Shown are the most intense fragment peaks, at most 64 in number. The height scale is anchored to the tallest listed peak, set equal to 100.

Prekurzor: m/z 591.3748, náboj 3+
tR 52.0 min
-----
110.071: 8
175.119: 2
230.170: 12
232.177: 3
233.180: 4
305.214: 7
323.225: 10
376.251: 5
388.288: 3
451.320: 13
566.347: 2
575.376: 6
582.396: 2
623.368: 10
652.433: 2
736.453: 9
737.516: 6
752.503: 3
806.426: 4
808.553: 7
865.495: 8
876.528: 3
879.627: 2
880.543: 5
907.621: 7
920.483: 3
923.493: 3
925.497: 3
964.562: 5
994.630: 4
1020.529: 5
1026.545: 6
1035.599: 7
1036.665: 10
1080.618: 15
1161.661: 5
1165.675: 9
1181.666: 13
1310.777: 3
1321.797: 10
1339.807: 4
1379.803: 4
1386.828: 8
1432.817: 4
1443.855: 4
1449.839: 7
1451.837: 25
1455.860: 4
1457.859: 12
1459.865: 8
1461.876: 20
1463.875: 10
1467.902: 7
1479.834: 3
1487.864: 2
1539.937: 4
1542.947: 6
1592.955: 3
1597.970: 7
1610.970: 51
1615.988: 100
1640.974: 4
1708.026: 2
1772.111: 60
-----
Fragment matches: 451.320 y1 +K[TMTpro], 566.347 y2 +D, 623.368 y3 +G, 736.453 y4 +L, 865.495 y5 +E, 964.562 y6 +V, 1035.599 y7 +A, 737.516 b1 +[TMTpro]-K[TMTpro], 808.553 b2 +A, 907.621 b3 +V, 1036.665 b4 +E, 575.376 b5(2+) +L, 1321.797 b7 +GD, 879.627 a3, 1772.111 prec, 305.214 tag ion
Top hit: [TMTpro]-K[TMTpro]AVELGDK[TMTpro]
ID confidence: 0.99
Modifications: a TMTpro tag on the N-terminus, a TMTpro tag on K1 and a TMTpro tag on K8
Elemental formula: C61[13C]21H141N13[15N]6O22
Calculated monoisotopic mass: 1771.1025 Da
Precursor mass error: +0.0 ppm
Intensity explained: 28%
Cleavages seen: 7 of 7
Source protein: Ubiquitin carboxyl-terminal hydrolase 7 (Usp7, A0A8I5ZZJ8)
Position in protein: 966-973
Protein's organism: Rattus norvegicus
Observed mass: 1771.103 Da

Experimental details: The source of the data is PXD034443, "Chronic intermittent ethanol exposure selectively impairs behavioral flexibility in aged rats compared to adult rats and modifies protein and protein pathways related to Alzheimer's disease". Organism: Rattus norvegicus. Sample conditions: material: hippocampus; time: young adult (8 weeks old at start); tmt mix: ethanol gavage and water gavage rats; fraction: 9. The proteins had been digested by trypsin. Instrument | Q Exactive HF.